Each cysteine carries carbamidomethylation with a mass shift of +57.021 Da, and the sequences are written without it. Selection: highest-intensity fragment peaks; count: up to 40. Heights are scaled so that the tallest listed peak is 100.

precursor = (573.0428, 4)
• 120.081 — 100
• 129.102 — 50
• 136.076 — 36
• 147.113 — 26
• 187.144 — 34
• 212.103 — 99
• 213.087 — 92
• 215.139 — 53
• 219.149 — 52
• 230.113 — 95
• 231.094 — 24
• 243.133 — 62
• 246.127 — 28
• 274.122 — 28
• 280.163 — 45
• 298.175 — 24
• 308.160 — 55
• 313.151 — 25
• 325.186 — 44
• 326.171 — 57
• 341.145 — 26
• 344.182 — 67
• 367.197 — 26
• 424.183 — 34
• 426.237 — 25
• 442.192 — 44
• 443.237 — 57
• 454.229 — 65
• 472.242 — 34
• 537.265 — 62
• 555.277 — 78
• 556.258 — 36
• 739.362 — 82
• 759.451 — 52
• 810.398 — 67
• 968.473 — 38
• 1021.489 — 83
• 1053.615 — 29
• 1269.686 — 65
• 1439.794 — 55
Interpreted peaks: 147.113 (y(1)), 1021.489 (y(9)), 243.133 (b(2)), 129.102 (y(1)-H2O), 215.139 (a(2)), 344.182 (a(3)), 120.081 (Imm-F)
What it could be:
  IEELEELEGILPDGENSFKK - weak, 60%
  something unlisted - weak, 40%

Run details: The sample is from Nematostella vectensis. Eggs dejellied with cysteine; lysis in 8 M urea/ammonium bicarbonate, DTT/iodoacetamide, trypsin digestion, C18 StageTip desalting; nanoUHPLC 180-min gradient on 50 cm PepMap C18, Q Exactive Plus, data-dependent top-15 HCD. Enzyme: trypsin. Multiply charged fragments may be listed at their singly charged m/z, since the data were charge-deconvoluted.